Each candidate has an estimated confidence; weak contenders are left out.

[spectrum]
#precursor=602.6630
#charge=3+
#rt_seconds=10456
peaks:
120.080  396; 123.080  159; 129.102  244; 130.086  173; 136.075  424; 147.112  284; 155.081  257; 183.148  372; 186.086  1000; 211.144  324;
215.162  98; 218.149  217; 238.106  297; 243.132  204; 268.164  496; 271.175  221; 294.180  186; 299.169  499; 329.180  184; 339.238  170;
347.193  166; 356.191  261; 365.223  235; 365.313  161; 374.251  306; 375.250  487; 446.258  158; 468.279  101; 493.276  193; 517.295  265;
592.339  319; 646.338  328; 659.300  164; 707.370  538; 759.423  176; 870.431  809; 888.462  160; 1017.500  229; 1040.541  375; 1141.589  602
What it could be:
  [Carbamyl]-AALGPLVTGLYDVQAFK, probability 0.99
Modified residues: carbamylation on the N-terminus
Formula: C84H132N20O24
Backbone bonds with an ion: 12 of 16
Protein match: Uridine 5'-monophosphate synthase (UMPS, P11172)
Protein positions: 6-22
Measured neutral mass: 1804.967 Da
Residues whose order the peaks leave open: A1-A2, P5-V7, G9-L10
Marked peaks: 186.086 b2; 870.431 y7; 1141.589 y10; 707.370 y6; 299.169 b3; 268.164 internal LGP; 136.075 imm. Y; 120.080 imm. F; 1040.541 y9; 183.148 internal PL-28; 211.144 internal PL; 592.339 y5; 147.112 y1; 356.191 b4; 155.081 internal GP; 129.102 y1-18; 365.223 y3; 271.175 a3; 493.276 y4; 294.180 y2; 130.086 y1-17; 468.279 internal PLVTG

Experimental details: Species: Homo sapiens. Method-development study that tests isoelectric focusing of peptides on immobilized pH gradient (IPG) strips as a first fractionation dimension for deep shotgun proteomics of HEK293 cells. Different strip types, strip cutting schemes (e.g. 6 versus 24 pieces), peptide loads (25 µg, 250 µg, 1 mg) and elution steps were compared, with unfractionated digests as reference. Conditions of this sample: run type: fraction series; strain: HEK293; material: cells; dose: 1 mg peptide; fraction: 01. Protease: trypsin. Precursor fragmentation: HCD.